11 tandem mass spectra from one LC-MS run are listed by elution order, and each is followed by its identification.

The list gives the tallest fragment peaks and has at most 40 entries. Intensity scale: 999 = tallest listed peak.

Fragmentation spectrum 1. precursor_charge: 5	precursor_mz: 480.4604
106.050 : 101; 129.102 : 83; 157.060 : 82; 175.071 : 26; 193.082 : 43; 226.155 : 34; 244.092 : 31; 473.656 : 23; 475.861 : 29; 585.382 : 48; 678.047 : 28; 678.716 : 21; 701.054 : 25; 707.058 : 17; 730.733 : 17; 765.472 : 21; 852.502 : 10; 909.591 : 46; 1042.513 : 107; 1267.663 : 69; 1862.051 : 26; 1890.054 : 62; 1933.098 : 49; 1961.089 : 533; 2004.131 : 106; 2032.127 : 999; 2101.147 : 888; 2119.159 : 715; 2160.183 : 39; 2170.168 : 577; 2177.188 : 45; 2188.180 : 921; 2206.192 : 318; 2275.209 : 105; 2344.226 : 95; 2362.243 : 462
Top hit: RHGFREGTTPKPKRAAVAASSSS
Estimated confidence: probable
Modifications: none | Chemical formula: C101H168N36O32 | Bonds covered: 8 of 22
Peak identities:
ion	m/z
b19	2032.127
b21-H2O	2188.180
b20-H2O	2101.147
b20	2119.159
b18	1961.089
b21	2206.192
b9	1042.513
a19	2004.131
b22-H2O	2275.209
y1	106.050
b11	1267.663
b17	1890.054
a18	1933.098
y2	193.082
internal-PK	226.155
b19(3+)	678.047
a17	1862.051
y2-H2O	175.071
b20(3+)	707.058

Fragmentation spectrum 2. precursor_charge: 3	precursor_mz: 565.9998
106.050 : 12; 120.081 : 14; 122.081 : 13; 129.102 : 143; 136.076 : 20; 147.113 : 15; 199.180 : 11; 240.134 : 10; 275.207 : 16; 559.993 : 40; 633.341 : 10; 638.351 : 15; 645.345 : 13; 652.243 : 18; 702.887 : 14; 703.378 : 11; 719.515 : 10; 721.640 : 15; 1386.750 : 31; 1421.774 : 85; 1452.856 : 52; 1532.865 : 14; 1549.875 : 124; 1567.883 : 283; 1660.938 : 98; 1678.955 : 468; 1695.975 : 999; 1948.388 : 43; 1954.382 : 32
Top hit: KDDIFRIYIKEKK
Estimated confidence: probable
Modifications: none | Chemical formula: C79H130N20O21 | Bonds covered: 4 of 12
Peak identities:
ion	m/z
parent	1695.975
y12	1567.883
y1-H2O	129.102
b12	1549.875
b11	1421.774
y11	1452.856
parent-H2O(3+)	559.993
imm Y	136.076
y2	275.207
y1	147.113
b10-NH3(2+)	638.351
imm F	120.081

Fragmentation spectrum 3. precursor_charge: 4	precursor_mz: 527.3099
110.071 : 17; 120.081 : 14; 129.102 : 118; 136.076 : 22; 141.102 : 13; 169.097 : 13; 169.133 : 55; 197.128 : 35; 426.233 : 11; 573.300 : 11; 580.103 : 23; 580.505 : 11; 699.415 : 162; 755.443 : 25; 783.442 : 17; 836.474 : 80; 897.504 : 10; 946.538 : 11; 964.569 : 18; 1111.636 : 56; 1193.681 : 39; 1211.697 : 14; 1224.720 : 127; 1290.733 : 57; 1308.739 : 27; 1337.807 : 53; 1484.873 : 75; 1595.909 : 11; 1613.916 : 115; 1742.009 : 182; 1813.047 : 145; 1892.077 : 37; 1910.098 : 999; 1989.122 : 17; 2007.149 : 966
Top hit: VPPAKEFLLFKHPKRTPT
Estimated confidence: secure
Modifications: none | Chemical formula: C101H160N26O23 | Bonds covered: 12 of 17
Peak identities:
ion	m/z
y16	1910.098
y17	2007.149
y14	1742.009
y6	699.415
y15	1813.047
y10	1224.720
y13	1613.916
y7	836.474
y12	1484.873
y9	1111.636
a2	169.133
y11	1337.807
y16-H2O	1892.077
b2	197.128
y8	964.569
imm H	110.071
imm F	120.081
internal-PA-CO	141.102
internal-PA	169.097
internal-PAKEF	573.300
internal-PAKE	426.233
y13-H2O	1595.909

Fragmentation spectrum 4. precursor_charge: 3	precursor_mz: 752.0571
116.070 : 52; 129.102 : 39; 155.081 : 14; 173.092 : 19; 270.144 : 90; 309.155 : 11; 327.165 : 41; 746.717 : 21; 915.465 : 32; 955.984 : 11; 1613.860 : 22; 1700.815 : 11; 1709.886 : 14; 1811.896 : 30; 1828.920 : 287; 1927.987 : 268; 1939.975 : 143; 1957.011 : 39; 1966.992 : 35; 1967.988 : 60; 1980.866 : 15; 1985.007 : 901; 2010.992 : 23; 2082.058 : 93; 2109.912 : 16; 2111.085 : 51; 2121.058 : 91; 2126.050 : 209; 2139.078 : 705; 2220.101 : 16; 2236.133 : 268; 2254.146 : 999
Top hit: KWTEYRVWVRAHTDVGPGP
Estimated confidence: probable
Modifications: none | Chemical formula: C104H152N30O27 | Bonds covered: 8 of 18
Peak identities:
ion	m/z
parent	2254.146
b16	1985.007
b18	2139.078
b14	1828.920
b15	1927.987
y18	2126.050
y17	1939.975
b17	2082.058
b18-H2O	2121.058
y3	270.144
b16-NH3	1967.988
y1	116.070
a18	2111.085
y4	327.165
a16	1957.011
b16-H2O	1966.992
b14-NH3	1811.896
y2	173.092
y2-H2O	155.081
y15	1709.886
b15-NH3(2+)	955.984
y4-H2O	309.155

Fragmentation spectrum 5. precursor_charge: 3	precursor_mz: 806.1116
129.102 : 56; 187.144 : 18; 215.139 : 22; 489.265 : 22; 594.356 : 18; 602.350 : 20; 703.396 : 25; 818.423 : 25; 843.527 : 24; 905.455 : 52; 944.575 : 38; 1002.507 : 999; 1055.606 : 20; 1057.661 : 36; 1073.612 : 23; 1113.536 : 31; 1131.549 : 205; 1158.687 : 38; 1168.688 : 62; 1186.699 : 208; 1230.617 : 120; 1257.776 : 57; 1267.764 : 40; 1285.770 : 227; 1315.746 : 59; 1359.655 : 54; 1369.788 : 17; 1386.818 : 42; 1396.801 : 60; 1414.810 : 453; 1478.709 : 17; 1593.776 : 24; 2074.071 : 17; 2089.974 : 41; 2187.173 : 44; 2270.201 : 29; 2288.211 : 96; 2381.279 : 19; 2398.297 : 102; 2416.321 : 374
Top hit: KTLTGKTITLEVEPSDTIENVK
Estimated confidence: secure
Modifications: none | Chemical formula: C105H182N26O38 | Bonds covered: 15 of 21
Peak identities:
ion	m/z
y9	1002.507
b13	1414.810
parent	2416.321
b12	1285.770
b11	1186.699
y10	1131.549
y11	1230.617
y21	2288.211
b11-H2O	1168.688
b13-H2O	1396.801
a12	1257.776
y1-H2O	129.102
y12	1359.655
y8	905.455
y20	2187.173
a13	1386.818
b12-H2O	1267.764
b9	944.575
b10	1057.661
y10-H2O	1113.536
b21	2270.201
y7	818.423
y6	703.396
b8	843.527
internal-TL	215.139
y4	489.265
y5	602.350
internal-TL-CO	187.144
y19	2074.071

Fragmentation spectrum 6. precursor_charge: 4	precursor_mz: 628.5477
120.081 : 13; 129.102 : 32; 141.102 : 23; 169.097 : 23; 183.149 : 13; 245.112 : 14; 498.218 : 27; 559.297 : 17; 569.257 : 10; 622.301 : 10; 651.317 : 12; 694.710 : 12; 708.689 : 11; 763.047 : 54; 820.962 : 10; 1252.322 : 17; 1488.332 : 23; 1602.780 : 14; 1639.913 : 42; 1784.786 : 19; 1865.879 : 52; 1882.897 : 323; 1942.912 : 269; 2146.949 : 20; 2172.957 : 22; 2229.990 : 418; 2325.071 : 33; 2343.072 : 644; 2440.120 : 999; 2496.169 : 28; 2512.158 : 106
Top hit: APLGDDFRYTERTEWDHQFK
Estimated confidence: probable
Modifications: none | Chemical formula: C113H159N31O35 | Bonds covered: 6 of 19
Peak identities:
ion	m/z
y19	2440.120
y18	2343.072
y17	2229.990
y14	1942.912
y18-H2O	2325.071
y1-H2O	129.102
internal-PLGDD	498.218
b2	169.097
a2	141.102
y16	2172.957
y4	559.297
imm F	120.081
b6	569.257

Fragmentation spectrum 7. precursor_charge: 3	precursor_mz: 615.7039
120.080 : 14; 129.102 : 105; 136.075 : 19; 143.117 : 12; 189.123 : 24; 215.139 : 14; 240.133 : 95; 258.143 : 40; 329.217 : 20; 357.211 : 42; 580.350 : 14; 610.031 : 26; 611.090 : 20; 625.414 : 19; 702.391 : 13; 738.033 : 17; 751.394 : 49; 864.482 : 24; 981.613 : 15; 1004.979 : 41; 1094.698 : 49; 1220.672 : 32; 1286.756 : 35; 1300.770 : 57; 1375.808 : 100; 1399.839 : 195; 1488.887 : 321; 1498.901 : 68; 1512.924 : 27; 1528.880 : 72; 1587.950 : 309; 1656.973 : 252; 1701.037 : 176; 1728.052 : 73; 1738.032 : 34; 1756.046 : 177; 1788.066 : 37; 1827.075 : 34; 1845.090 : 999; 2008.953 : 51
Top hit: GSLVIVRAGKISFAEKVA
Estimated confidence: secure
Modifications: none | Chemical formula: C84H145N23O23 | Bonds covered: 11 of 17
Peak identities:
ion	m/z
parent	1845.090
y14	1488.887
y15	1587.950
b16	1656.973
b14	1399.839
b17	1756.046
y16	1701.037
y13	1375.808
b3-H2O	240.133
a17	1728.052
b15	1528.880
b11	1094.698
y7	751.394
b4	357.211
b3	258.143
y17	1788.066
b17-H2O	1738.032
parent-NH3(3+)	610.031
y2	189.123
y8	864.482
a4	329.217
b10	981.613
imm F	120.080

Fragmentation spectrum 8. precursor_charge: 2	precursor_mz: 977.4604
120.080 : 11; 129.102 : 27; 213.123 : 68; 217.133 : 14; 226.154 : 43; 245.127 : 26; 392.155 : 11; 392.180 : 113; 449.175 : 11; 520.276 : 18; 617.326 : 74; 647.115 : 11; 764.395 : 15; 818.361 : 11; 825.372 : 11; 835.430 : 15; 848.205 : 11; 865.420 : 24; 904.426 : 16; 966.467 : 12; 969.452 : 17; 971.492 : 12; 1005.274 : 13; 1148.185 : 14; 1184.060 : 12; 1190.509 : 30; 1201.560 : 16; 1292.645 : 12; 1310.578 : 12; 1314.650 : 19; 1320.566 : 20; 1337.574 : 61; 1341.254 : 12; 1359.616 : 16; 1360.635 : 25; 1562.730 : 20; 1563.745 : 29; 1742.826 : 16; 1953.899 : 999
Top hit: [-17.0265]-QNPSGKTEYMAFPKPFE
Estimated confidence: secure
Modifications: cyclisation to pyroglutamate on the N-terminus | Chemical formula: C90H128N20O27S | Bonds covered: 8 of 16
Peak identities:
ion	m/z
parent	1953.899
y3	392.180
y5	617.326
b12	1337.574
b11	1190.509
b14 M+1	1563.745
b12-NH3	1320.566
b14	1562.730
y4	520.276
y11	1359.616
y7	835.430
y6	764.395
y8	966.467
imm F	120.080
b8	825.372
b4-H2O	392.155
b5-H2O	449.175

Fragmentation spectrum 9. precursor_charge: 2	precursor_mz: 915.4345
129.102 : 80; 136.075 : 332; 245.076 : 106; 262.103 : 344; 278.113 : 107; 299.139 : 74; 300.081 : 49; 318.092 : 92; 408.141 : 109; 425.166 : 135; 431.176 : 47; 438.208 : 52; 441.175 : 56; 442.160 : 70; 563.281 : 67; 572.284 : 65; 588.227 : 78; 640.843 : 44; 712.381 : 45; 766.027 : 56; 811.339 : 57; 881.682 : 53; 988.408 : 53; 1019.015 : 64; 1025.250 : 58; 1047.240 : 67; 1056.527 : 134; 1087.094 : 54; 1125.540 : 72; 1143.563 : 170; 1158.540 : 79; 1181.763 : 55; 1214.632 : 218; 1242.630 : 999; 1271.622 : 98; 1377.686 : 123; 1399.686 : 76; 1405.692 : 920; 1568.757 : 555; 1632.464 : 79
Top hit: DSDLQLDRISVYYNE
Estimated confidence: secure
Modifications: none | Chemical formula: C79H120N20O30 | Bonds covered: 9 of 14
Peak identities:
ion	m/z
b11	1242.630
b12	1405.692
b13	1568.757
y2	262.103
imm Y	136.075
a11	1214.632
b10	1143.563
y3	425.166
b9	1056.527
y3-NH3	408.141
internal-YN	278.113
y2-NH3	245.076
y10	1271.622
b3	318.092
y9	1158.540
y4	588.227
y11	1399.686
b10-H2O	1125.540
b10-H2O(2+)	563.281
b10(2+)	572.284
internal-YYN	441.175
b3-H2O	300.081
b4	431.176

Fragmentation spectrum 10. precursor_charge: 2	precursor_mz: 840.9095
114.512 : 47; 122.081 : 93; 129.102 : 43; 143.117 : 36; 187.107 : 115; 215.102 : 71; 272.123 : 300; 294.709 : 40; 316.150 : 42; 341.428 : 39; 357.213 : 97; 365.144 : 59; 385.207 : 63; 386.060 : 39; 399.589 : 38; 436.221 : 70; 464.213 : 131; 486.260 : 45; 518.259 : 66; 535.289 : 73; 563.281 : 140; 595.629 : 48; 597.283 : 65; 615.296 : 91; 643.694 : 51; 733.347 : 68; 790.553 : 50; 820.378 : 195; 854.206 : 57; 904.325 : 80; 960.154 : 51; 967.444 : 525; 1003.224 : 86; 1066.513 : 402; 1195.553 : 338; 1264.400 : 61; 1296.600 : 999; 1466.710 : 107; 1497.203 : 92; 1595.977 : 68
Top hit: DVGITEVFSDRADLSG
Estimated confidence: secure
Modifications: none | Chemical formula: C71H113N19O28 | Bonds covered: 8 of 15
Peak identities:
ion	m/z
y12	1296.600
y9	967.444
y10	1066.513
y11	1195.553
b3	272.123
y8	820.378
a2	187.107
y14	1466.710
a4	357.213
b6	615.296
b2	215.102
y7	733.347
b6-H2O	597.283
b4	385.207
internal-DLS	316.150

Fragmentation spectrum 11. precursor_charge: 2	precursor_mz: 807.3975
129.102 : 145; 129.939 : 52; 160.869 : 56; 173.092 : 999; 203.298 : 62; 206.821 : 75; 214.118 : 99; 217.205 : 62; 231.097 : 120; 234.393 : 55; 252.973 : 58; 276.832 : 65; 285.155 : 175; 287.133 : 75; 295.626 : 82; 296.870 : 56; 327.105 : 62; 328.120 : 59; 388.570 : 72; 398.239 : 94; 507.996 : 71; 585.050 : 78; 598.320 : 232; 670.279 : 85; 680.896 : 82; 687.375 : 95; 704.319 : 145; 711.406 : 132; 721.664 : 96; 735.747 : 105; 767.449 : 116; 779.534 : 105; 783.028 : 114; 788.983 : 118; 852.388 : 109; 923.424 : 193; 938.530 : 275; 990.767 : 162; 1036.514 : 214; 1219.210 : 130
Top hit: AAAAIEALNIMEENPG
Estimated confidence: secure
Modifications: none | Chemical formula: C68H112N18O25S | Bonds covered: 8 of 15
Peak identities:
ion	m/z
y2	173.092
b10	938.530
b7	598.320
b4	285.155
b8	711.406
b3	214.118
b5	398.239
y3	287.133

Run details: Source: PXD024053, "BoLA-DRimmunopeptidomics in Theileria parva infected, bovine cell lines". The sample was sourced from Bos taurus. Immunopeptidomics of Theileria parva-infected bovine lymphocyte cell lines with defined BoLA genotypes, to identify parasite peptides presented by BoLA-I and BoLA-DR as candidate T-cell antigens. These runs hold BoLA-DR (ILA-21) eluted peptides from individual cell lines, split into pooled odd and even HPLC fractions. Measurement was carried out with no protease digestion.